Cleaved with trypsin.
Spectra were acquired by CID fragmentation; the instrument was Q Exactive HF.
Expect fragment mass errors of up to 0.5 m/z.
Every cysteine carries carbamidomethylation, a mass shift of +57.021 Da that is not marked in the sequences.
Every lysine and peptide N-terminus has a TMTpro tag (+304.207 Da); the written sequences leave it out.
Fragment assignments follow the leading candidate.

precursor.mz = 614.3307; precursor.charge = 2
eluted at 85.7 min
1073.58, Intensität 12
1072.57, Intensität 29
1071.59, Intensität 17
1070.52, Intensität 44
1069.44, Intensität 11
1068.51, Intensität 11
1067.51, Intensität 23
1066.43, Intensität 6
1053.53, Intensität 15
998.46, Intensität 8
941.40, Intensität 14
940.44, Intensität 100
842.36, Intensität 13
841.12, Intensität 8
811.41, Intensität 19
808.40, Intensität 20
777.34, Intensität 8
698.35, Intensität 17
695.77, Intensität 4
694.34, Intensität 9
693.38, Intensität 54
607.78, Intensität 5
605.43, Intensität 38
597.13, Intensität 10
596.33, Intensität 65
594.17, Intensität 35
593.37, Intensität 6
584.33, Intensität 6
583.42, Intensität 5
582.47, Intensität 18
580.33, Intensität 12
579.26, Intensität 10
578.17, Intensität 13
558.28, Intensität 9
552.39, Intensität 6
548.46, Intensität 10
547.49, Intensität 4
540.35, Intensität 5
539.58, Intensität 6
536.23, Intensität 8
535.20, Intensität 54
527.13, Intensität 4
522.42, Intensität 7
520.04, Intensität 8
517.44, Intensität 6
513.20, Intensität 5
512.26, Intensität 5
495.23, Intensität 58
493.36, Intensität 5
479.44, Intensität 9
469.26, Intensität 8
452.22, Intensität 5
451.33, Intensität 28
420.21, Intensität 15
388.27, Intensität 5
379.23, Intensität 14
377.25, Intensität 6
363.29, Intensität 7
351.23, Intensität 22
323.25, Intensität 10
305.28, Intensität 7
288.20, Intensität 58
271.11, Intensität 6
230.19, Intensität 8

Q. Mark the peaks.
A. 288.20: y2, 693.38: y5, 808.40: y6, 420.21: b1, 535.20: b2, 698.35: b3, 811.41: b4, 940.44: b5, 1053.53: b6, 271.11: y2-NH3, 512.26: y4-H2O, 513.20: y4-NH3, 605.43: prec-H2O++, 536.23: b2 isotope, 694.34: y5 isotope, 941.40: b5 isotope

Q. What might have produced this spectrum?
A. DDYIELR
ID confidence: 99%
Close rivals: none

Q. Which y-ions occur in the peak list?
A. y2, y5 and y6.